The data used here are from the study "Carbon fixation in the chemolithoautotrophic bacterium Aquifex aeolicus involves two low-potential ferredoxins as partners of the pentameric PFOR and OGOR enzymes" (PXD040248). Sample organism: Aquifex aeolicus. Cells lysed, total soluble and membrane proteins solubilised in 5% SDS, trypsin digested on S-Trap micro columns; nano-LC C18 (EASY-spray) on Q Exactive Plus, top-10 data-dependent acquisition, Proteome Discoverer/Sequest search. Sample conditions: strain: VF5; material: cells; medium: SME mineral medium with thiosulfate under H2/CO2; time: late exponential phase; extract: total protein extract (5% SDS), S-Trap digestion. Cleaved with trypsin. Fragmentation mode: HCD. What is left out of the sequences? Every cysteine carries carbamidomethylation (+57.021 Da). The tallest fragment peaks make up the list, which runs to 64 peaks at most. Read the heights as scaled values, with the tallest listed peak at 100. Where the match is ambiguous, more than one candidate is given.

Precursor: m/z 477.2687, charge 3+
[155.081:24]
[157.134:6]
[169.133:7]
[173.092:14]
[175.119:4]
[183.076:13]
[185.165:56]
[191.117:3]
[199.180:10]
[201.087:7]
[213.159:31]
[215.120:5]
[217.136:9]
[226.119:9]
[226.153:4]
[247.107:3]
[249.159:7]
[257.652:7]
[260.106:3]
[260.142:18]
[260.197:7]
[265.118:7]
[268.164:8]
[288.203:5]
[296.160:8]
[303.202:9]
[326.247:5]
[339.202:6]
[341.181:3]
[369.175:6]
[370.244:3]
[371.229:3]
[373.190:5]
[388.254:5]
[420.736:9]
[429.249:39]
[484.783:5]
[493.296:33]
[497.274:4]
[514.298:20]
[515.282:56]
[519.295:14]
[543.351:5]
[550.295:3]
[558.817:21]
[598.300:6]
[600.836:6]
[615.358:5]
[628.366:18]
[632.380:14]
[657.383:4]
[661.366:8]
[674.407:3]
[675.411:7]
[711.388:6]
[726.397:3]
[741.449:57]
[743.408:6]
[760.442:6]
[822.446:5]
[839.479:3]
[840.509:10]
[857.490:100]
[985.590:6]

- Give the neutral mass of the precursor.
  Subtract 1.00728 from the m/z and multiply the result by 3: 1428.784 Da.

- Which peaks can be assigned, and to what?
  - y2, 260.20
- y3, 388.25
- y4, 519.30
- y5, 632.38
- y6, 760.44
- y7, 857.49
- y7(2+), 429.25
- y8, 985.59
- y8(2+), 493.30
- y9(2+), 558.82
- y10(2+), 615.36
- b2, 201.09
- y3-18, 370.24
- y3-17, 371.23
- y6-17, 743.41
- y7-17(2+), 420.74
- y8-17(2+), 484.78
- b2-18, 183.08
- b3-18, 296.16
- a2, 173.09
- internal-PQL, 339.20
- internal-QLM, 373.19
- internal-PQLMQ, 598.30
- internal-PQLMQL, 711.39

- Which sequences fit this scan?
  1) EAIMKPQLMQLK - 99%
Apparently also in the isolation window: IVIIPDGVK/2 at m/z 477.31, with b2 213.16, y3 303.20, y5 515.28, y6 628.37, y7 741.45